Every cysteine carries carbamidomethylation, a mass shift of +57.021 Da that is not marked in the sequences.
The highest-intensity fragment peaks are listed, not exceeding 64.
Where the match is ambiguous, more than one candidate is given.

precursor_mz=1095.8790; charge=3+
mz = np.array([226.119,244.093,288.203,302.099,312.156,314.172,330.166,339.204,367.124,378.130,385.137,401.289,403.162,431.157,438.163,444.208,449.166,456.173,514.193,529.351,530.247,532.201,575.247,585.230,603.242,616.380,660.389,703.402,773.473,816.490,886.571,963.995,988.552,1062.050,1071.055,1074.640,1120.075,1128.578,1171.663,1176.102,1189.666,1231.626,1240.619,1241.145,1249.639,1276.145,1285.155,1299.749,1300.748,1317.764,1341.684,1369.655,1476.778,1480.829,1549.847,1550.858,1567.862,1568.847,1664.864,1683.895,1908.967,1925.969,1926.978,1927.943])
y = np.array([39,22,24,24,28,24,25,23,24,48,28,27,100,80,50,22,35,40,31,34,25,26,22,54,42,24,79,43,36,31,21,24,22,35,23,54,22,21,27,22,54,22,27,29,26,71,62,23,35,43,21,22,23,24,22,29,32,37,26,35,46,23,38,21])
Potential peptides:
1. ATFPEHTIMAGNVVTGEMVEELILSGADIIK: possible
Precursor neutral mass: 3284.615 Da
Fragment annotation: 703.402 = y7+ | 816.490 = y8+ | 1300.748 = y12+ | 1369.655 = b13+

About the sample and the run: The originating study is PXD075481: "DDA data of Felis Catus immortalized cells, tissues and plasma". Organism: Felis catus. Experimental condition: material: brain tissue; health: healthy. The proteins underwent trypsin digestion. The mass spectrometer used was Q Exactive HF, with HCD as the fragmentation method.